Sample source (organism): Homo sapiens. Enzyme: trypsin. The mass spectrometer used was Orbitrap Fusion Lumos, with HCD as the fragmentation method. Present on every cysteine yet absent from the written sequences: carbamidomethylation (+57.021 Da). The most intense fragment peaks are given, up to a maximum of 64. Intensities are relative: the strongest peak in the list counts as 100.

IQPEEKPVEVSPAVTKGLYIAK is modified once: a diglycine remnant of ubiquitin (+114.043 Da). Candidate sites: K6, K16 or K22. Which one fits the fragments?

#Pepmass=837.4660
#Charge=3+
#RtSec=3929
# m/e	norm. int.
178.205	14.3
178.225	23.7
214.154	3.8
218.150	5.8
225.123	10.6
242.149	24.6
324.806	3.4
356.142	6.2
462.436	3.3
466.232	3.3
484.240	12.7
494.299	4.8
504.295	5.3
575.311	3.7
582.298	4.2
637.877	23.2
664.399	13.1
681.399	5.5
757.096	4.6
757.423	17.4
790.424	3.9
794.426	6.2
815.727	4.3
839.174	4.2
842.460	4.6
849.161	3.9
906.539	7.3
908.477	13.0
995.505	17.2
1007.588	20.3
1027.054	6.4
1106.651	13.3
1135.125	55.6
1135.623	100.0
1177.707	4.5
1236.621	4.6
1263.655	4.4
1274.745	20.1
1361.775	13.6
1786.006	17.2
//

K16 bears the modification, and the peptide is IQPEEKPVEVSPAVTK(+114.04)GLYIAK. The observation of y2 at 218.150, y4 at 494.299 and y6 at 664.399 is consistent with K16 and inconsistent with K22. The fragment evidence, y11²⁺ at 637.877, y8 at 1007.588 and y11 at 1274.745, agrees with K16 but not with K6.

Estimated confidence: almost certain, 99%
What each peak is:
mz,ion
218.150,y2
494.299,y4
664.399,y6
906.539,y7
1007.588,y8
504.295,y8²⁺
1106.651,y9
1177.707,y10
1274.745,y11
637.877,y11²⁺
1361.775,y12
681.399,y12²⁺
1786.006,y16
1135.125,y20²⁺
242.149,b2
575.311,b10²⁺
225.123,b2-NH3
794.426,b15-NH3²⁺
214.154,a2
484.240,internal PEEK
1135.623,y20²⁺ M+1